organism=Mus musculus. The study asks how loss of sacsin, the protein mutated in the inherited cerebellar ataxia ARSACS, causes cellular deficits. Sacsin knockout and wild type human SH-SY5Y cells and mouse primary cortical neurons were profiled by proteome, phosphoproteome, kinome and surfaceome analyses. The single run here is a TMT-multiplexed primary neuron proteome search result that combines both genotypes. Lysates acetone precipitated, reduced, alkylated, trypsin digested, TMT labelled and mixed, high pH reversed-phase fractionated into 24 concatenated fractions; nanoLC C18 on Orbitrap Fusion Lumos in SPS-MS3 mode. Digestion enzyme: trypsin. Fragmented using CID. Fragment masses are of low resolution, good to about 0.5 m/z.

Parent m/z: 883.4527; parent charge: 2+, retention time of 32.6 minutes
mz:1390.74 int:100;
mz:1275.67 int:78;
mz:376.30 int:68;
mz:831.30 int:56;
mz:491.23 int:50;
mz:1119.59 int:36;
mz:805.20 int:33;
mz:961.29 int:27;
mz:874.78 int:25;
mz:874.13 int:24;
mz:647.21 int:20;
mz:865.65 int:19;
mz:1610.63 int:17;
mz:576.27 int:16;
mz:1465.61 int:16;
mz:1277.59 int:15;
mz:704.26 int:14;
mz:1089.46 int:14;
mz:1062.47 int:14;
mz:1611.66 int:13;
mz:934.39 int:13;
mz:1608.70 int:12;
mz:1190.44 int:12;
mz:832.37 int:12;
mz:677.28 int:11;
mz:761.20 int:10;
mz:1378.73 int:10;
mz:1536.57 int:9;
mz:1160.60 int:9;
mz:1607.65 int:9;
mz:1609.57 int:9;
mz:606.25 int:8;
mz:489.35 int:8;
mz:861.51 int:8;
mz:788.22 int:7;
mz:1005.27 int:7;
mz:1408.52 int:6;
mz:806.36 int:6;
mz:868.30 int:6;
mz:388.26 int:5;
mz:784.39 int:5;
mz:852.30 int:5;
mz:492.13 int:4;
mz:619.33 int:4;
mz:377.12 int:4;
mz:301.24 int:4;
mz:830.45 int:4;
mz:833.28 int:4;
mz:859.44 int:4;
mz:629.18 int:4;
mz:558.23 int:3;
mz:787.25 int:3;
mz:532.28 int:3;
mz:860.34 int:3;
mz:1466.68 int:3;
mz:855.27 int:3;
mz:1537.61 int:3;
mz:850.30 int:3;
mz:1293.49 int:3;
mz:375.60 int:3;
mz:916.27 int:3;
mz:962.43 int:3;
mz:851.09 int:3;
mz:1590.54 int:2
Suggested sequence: [TMT6plex]-ASTSAGGAEQADDK[TMT6plex]
P(correct): 99%
Molecular formula: C66[13C]8H122N18[15N]2O29 | Share of listed intensity explained: 70% | Bonds covered: 13 of 13 | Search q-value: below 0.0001 | Protein: Paternally-expressed gene 3 protein (Peg3, Q3URU2) | Organism: Mus musculus | Stretches of unproven order: none
Peak assignments:
mz:1390.74 int:100 b13;
mz:1275.67 int:78 b12;
mz:376.30 int:68 y1;
mz:831.30 int:56 ?;
mz:491.23 int:50 y2;
mz:1119.59 int:36 y9;
mz:805.20 int:33 y5;
mz:961.29 int:27 b9;
mz:874.78 int:25 ?;
mz:874.13 int:24 ?;
mz:647.21 int:20 b5;
mz:865.65 int:19 ?;
mz:1610.63 int:17 ?;
mz:576.27 int:16 b4;
mz:1465.61 int:16 y13;
mz:1277.59 int:15 y11;
mz:704.26 int:14 b6;
mz:1089.46 int:14 b10;
mz:1062.47 int:14 y8;
mz:1611.66 int:13 ?;
mz:934.39 int:13 y6;
mz:1608.70 int:12 ?;
mz:1190.44 int:12 y10;
mz:832.37 int:12 b8;
mz:677.28 int:11 y4;
mz:761.20 int:10 b7;
mz:1378.73 int:10 y12;
mz:1536.57 int:9 ?;
mz:1160.60 int:9 b11;
mz:1607.65 int:9 ?;
mz:1609.57 int:9 ?;
mz:606.25 int:8 y3;
mz:489.35 int:8 b3;
mz:861.51 int:8 ?;
mz:788.22 int:7 ?;
mz:1005.27 int:7 ?;
mz:1408.52 int:6 ?;
mz:806.36 int:6 y5 isotope;
mz:868.30 int:6 ?;
mz:388.26 int:5 b2;
mz:784.39 int:5 ?;
mz:852.30 int:5 ?;
mz:492.13 int:4 y2 isotope;
mz:619.33 int:4 a5;
mz:377.12 int:4 y1 isotope;
mz:301.24 int:4 b1;
mz:830.45 int:4 ?;
mz:833.28 int:4 b8 isotope;
mz:859.44 int:4 ?;
mz:629.18 int:4 b5-H2O;
mz:558.23 int:3 b4-H2O;
mz:787.25 int:3 y5-H2O;
mz:532.28 int:3 ?;
mz:860.34 int:3 ?;
mz:1466.68 int:3 y13 isotope;
mz:855.27 int:3 ?;
mz:1537.61 int:3 ?;
mz:850.30 int:3 ?;
mz:1293.49 int:3 ?;
mz:375.60 int:3 ?;
mz:916.27 int:3 ?;
mz:962.43 int:3 b9 isotope;
mz:851.09 int:3 ?;
mz:1590.54 int:2 ?